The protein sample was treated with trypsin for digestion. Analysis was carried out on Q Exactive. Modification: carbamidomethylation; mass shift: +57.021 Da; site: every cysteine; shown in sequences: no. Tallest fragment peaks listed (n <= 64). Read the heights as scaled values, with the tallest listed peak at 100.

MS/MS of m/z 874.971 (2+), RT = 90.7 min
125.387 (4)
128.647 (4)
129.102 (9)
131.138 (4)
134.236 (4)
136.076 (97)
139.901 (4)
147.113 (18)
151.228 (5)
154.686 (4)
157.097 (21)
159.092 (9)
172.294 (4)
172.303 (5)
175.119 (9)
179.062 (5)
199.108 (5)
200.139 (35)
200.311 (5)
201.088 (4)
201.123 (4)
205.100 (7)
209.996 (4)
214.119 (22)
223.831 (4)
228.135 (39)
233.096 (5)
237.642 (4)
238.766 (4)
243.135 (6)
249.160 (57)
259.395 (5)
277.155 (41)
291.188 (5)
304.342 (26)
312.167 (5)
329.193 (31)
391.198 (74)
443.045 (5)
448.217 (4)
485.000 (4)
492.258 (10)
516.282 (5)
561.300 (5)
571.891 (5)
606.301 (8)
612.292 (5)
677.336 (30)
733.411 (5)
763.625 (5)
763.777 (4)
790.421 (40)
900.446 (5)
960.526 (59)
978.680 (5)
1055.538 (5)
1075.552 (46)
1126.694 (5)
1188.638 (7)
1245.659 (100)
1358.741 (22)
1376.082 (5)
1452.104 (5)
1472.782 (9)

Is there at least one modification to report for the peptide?
No, none to report.

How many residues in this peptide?
16 amino acid residues.

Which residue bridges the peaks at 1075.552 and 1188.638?
The two peaks differ by 113.086; this matches leucine or isoleucine (L/I), residue mass 113.084.

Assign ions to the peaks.
175.12 → y1 +R
329.19 → y3 +PG
492.26 → y4 +Y
606.30 → y5 +N
677.34 → y6 +A
790.42 → y7 +I
960.53 → y9 +GI
1075.55 → y10 +D
1188.64 → y11 +L
1245.66 → y12 +G
1358.74 → y13 +I
1472.78 → y14 +N
277.16 → b2 +YL
391.20 → b3 +N
561.30 → b5 +IG
312.17 → y3-17
249.16 → a2
200.14 → internal LN-28
228.14 → internal LN
136.08 → imm(Y)

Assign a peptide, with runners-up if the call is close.
* YLNIGLDGIIANYPGR [firm, 99%]

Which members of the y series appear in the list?
y1, y3, y4, y5, y6, y7, y9, y10, y11, y12, y13 and y14.

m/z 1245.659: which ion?
m/z 1245.659 represents y12, namely the last 12 residues (GLDGIIANYPGR), charge 1+.

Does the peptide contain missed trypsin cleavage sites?
There are none.

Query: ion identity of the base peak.
m/z 1245.659 = y12; the last 12 residues (GLDGIIANYPGR), charge 1+.